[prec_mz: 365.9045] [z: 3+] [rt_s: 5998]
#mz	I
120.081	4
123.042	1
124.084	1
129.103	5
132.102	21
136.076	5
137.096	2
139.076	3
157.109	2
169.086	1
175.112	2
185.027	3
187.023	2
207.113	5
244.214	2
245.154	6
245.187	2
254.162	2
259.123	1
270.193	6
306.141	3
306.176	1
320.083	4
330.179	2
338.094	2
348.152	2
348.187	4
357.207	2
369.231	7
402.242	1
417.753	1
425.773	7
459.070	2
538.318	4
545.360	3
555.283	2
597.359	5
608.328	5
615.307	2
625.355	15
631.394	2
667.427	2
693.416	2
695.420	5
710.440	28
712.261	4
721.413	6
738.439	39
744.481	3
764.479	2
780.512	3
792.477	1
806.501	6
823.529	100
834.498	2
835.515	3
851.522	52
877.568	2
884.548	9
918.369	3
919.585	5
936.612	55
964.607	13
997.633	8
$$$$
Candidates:
  RPQRSLLLL (secure)
Modifications: none
Precursor error: -0.7 ppm
Intensity explained: 70%
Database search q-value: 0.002
Source protein: Cation-independent mannose-6-phosphate receptor (IGF2R, P11717)
Location: 18-26
Organism: Homo sapiens
Order taken from the database: R1-P2, Q3-R4
Fragment annotation: 132.102 [y1], 245.187 [y2], 254.162 [b2], 417.753 [b7-NH3 2+], 538.318 [b4], 597.359 [a5], 608.328 [b5-NH3], 625.355 [b5], 695.420 [int PQRSLL], 710.440 [a6], 721.413 [b6-NH3], 738.439 [b6], 823.529 [a7], 834.498 [b7-NH3], 851.522 [b7], 936.612 [a8], 964.607 [b8]

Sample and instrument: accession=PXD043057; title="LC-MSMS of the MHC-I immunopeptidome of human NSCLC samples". Species sampled: Homo sapiens. Recorded for this sample: material: lung tumor tissue; clinical group: non-small cell lung carcinoma; extract: MHC class I immunoprecipitation (W6/32), eluted peptides. Prep note: protease digestion skipped. MS instrument: orbitrap.